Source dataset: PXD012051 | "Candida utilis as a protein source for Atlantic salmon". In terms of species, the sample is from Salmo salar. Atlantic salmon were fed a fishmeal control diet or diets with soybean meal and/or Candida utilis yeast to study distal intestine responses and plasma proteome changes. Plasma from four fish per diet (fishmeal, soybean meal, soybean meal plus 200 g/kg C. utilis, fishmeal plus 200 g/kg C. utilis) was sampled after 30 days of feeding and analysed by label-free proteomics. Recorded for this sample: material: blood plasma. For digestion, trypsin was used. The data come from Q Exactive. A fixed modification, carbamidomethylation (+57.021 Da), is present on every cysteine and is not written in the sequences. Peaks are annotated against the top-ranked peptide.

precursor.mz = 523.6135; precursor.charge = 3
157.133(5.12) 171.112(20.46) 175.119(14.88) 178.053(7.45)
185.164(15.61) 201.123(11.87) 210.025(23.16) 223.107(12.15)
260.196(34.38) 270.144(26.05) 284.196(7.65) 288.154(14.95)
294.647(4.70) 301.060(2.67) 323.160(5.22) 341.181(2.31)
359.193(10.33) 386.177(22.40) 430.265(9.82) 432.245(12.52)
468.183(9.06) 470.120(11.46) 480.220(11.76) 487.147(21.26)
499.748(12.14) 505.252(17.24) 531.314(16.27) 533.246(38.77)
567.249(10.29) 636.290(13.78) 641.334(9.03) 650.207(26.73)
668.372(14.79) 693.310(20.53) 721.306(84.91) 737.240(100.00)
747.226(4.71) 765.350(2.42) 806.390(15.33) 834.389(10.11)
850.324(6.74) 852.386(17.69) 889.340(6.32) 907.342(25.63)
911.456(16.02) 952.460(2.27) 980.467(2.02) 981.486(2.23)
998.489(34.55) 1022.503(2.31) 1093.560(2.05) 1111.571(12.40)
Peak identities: {"y2": 260.196, "y4": 432.245, "y5": 531.314, "y6": 668.372, "y9": 911.456, "y10": 998.489, "y10²⁺": 499.748, "y11": 1111.571, "b3": 288.154, "b4": 359.193, "y11-H2O": 1093.560, "b3-H2O": 270.144, "b4-H2O": 341.181, "int(IAV)": 284.196}
Best match: SSIAVLSGDAHVGDLK - 99%
Mods: none
Formula: C67H113N19O24
Calculated monoisotopic mass: 1567.8206 Da
Bonds covered: 9 of 15
Species: Salmo salar
Measured neutral mass: 1567.819 Da
Stretches of unproven order: S1-I3, G8-A10, G13-D14, L15-K16